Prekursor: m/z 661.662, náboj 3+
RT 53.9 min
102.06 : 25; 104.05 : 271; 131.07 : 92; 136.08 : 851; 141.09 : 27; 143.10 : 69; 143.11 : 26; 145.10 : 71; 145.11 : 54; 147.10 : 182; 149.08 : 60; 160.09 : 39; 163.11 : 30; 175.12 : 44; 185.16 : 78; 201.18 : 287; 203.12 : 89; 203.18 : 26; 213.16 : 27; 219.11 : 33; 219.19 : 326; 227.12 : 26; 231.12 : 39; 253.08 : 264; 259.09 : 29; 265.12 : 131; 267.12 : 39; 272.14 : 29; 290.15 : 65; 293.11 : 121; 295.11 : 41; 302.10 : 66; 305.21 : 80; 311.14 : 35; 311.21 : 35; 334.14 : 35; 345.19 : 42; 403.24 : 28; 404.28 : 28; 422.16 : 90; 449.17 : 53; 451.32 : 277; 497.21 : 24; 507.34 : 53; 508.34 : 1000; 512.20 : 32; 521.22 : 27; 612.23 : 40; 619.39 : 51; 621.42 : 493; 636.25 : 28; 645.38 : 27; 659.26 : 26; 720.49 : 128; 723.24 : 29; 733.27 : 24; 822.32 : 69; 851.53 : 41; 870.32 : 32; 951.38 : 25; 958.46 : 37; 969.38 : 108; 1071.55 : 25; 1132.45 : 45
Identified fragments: y2 = 508.34, Y immonium = 136.08, y3 = 621.42, y1 = 451.32, M immonium = 104.05, a2 = 265.12, y4 = 720.49, b2 = 293.11, b8 = 969.38, b3 = 422.16, internal MV-CO = 203.12, whole tag = 305.21, internal VI-CO = 185.16, b7 = 822.32, internal DDA = 302.10, internal DDAF = 449.17, b9 = 1132.45, internal YM = 295.11, y5 = 851.53, internal MV = 231.12, internal YM-CO = 267.12, internal FY = 311.14, internal DAF = 334.14, y3++ = 311.21, internal AF = 219.11, internal EE = 259.09, b5 = 636.25, internal VI = 213.16, b4 = 521.22, b8-H2O = 951.38, E immonium = 102.06, b6-H2O = 733.27, internal DAFY = 497.21
Best hit: YEEVDDAFYMVIGK[+304.2054]
Match confidence: secure, 99%
Monoisotopic mass: 1981.9650 Da
Intensity explained: 67%
Bond coverage: 11 of 13
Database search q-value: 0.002
Observed mass: 1981.964 Da

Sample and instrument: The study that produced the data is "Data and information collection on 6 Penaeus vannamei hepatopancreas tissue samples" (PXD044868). Sample from Penaeus vannamei. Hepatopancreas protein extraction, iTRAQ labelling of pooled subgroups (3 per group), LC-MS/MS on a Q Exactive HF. The digesting enzyme was trypsin. Acquisition was done on Q Exactive HF.